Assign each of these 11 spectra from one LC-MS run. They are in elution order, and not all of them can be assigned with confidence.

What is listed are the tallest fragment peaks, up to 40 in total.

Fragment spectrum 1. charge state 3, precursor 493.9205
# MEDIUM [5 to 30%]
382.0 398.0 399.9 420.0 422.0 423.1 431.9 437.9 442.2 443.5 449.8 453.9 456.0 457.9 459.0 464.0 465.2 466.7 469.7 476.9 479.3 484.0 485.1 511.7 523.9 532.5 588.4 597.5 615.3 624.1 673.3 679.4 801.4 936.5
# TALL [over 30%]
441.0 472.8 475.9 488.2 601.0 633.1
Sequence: SKAEQEKM[+15.9949]GTGLGK [0.85]
Order not fixed by the main ion series: S1-K2, E4-Q5, M8-K14
Fragment matches: [(488.2, "parent-H2O+++"), (597.5, "y11++"), (633.1, "y12++"), (673.3, "b6"), (679.4, "y7"), (801.4, "b7"), (936.5, "y9")]

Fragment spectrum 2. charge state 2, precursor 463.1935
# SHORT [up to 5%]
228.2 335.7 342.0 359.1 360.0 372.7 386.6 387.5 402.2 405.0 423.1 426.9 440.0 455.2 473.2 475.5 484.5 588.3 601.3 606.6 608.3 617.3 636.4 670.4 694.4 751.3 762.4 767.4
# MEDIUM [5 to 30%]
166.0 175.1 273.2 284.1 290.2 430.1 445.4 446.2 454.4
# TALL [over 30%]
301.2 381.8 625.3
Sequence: YHYGDDR [0.75]
Fragment matches: [(175.1, "y1"), (273.2, "a2 or y2-NH3"), (284.1, "b2-NH3"), (290.2, "y2"), (301.2, "b2"), (381.8, "y6++"), (625.3, "y5"), (636.4, "b5"), (751.3, "b6"), (762.4, "y6")]

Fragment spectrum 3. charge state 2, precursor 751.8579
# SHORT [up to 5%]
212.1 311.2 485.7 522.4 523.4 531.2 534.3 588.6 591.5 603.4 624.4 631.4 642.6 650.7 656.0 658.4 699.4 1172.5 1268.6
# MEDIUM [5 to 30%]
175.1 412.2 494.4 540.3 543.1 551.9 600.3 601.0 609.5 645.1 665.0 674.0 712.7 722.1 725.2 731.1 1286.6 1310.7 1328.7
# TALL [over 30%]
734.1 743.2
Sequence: GLDDDAREYHRR [0.80]
Fragment matches: [(175.1, "y1"), (494.4, "y7++"), (551.9, "y8++"), (600.3, "y9-H2O++"), (609.5, "y9++"), (631.4, "y4"), (665.0, "b11++"), (725.2, "b7-H2O"), (1172.5, "b10"), (1310.7, "b11-H2O"), (1328.7, "b11")]

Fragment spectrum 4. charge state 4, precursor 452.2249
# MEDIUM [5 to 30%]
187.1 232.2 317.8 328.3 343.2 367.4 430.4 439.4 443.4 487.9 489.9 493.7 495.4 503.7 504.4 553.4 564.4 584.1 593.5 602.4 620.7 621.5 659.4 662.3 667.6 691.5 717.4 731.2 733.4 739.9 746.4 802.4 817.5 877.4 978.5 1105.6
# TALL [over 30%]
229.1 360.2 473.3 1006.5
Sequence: no confident match

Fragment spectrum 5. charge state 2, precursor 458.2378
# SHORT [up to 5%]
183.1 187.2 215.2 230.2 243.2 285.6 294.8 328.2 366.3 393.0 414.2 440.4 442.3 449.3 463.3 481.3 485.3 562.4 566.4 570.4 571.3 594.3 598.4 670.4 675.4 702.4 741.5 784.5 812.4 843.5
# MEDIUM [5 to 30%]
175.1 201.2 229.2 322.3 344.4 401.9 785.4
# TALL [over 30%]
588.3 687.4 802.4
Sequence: none found

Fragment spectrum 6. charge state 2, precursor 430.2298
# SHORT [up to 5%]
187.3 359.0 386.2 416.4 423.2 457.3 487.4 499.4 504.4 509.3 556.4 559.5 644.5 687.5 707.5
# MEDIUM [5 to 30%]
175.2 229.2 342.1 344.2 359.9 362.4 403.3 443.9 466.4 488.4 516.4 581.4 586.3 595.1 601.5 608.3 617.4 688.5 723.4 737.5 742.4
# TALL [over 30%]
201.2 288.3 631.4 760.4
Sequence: VEDIDLR [0.98]
Order not fixed by the main ion series: none
Fragment matches: [(175.2, "y1"), (201.2, "a2"), (229.2, "b2"), (288.3, "y2"), (344.2, "b3"), (386.2, "y3-NH3"), (403.3, "y3"), (457.3, "b4"), (499.4, "y4-NH3"), (516.4, "y4"), (631.4, "y5"), (742.4, "y6-H2O"), (760.4, "y6")]

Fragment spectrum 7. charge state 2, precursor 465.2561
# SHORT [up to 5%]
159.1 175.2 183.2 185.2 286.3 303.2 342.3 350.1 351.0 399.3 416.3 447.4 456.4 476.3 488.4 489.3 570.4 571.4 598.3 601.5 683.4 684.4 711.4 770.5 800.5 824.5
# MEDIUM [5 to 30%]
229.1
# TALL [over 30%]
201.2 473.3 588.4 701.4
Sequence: DIIDGLQR [0.95]
Order not fixed by the main ion series: D1-I2
Fragment matches: [(175.2, "y1"), (201.2, "a2"), (229.1, "b2"), (303.2, "y2"), (416.3, "y3"), (473.3, "y4"), (570.4, "y5-H2O"), (588.4, "y5"), (683.4, "y6-H2O"), (701.4, "y6")]

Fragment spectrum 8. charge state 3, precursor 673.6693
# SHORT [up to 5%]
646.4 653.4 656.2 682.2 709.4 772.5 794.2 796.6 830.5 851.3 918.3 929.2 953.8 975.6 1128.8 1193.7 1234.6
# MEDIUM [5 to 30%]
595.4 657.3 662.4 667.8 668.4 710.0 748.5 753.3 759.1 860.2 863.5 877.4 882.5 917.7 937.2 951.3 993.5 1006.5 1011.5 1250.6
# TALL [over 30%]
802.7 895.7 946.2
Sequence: KTADSVIDNFRDVYYGR [0.99]
Order not fixed by the main ion series: I7-D8, N9-R11, V13-R17
Fragment matches: [(595.4, "y9++"), (657.3, "y5"), (667.8, "parent-H2O+++"), (709.4, "y11++"), (759.1, "y12++"), (772.5, "y6"), (802.7, "y13++"), (830.5, "b8"), (860.2, "y14++"), (895.7, "y15++"), (937.2, "y16-H2O++"), (946.2, "y16++")]

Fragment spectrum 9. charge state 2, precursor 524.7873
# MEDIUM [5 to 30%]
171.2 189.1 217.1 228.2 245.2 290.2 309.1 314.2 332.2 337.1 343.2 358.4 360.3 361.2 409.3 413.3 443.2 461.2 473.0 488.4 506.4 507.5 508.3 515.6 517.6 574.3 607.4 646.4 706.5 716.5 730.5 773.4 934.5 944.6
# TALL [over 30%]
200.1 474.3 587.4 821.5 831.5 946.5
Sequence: NLDVVVFDK [0.95]
Order not fixed by the main ion series: F7-K9
Fragment matches: [(200.1, "a2"), (228.2, "b2"), (245.2, "y2-NH3"), (343.2, "b3"), (409.3, "y3"), (508.3, "y4"), (607.4, "y5"), (706.5, "y6"), (821.5, "y7"), (934.5, "y8")]

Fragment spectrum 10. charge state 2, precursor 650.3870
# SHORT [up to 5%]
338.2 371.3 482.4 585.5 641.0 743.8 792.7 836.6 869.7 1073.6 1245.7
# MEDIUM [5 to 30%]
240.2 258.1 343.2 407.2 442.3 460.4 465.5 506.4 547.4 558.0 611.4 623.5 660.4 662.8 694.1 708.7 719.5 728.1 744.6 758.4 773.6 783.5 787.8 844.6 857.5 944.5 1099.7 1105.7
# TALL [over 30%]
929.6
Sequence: LSGIPLNYPVVK [0.80]
Fragment matches: [(240.2, "b3-H2O"), (258.1, "b3"), (343.2, "a4"), (371.3, "b4"), (442.3, "y4"), (465.5, "y8++"), (719.5, "y6"), (929.6, "y8"), (1099.7, "y10")]

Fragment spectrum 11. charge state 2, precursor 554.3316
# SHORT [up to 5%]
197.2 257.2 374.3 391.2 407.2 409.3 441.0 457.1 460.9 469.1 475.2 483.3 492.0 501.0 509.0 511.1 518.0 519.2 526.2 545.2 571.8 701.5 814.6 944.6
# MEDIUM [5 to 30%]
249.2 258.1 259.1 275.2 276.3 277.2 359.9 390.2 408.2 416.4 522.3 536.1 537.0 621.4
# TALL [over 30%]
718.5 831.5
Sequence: unknown

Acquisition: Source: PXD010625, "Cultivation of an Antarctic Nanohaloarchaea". The sample: run type: fraction series; organism: Candidatus Nanohaloarchaeum antarcticus with Halorubrum lacusprofundi (enrichment co-culture); material: cells (whole cell protein extract); extract: SDS-PAGE gel slice, in-gel trypsin digest; fraction: gel slice 95-175 kDa. The digesting enzyme was trypsin. The instrument was Orbitrap Fusion Lumos. MS2 resolution: low (0.5 m/z tolerance).